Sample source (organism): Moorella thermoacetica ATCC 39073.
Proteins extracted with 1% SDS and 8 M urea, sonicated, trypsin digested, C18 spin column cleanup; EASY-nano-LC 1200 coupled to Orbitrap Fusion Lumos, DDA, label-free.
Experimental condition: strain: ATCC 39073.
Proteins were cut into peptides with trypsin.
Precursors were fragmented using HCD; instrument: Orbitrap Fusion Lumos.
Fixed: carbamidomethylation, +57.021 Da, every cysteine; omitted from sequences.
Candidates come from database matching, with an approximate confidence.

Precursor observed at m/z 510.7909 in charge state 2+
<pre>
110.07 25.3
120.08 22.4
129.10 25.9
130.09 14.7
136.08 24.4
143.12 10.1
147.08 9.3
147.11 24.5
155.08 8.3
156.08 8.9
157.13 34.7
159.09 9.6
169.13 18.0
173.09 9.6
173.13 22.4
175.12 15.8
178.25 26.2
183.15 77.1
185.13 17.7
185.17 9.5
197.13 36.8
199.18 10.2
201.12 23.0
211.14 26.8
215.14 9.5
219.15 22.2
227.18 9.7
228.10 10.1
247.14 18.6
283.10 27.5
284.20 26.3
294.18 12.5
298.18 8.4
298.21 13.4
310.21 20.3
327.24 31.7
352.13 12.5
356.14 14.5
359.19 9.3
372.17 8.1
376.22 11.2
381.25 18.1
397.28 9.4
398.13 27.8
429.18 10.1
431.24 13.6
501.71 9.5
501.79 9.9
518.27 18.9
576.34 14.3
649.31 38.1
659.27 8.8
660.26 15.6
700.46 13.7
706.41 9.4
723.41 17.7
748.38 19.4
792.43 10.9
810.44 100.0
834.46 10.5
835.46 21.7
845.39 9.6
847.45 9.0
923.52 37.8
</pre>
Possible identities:
* PLSFSLQTK [firm]
Modifications: none; Calculated mass: 1019.5651 Da; Precursor mass error: +2.1 ppm; Explained intensity: 33%; Precursor neutral mass: 1019.567 Da; Order taken from the database: S5-L6, Q7-T8
Peak assignments: {"imm(F)": 120.08, "y1-H2O": 129.10, "y1-NH3": 130.09, "y1": 147.11, "a2": 183.15, "b2": 211.14, "b3": 298.18, "y3-NH3": 359.19, "y3": 376.22, "p-H2O^2": 501.79, "y5": 576.34, "y6": 723.41, "y7-H2O": 792.43, "y7": 810.44, "y8": 923.52}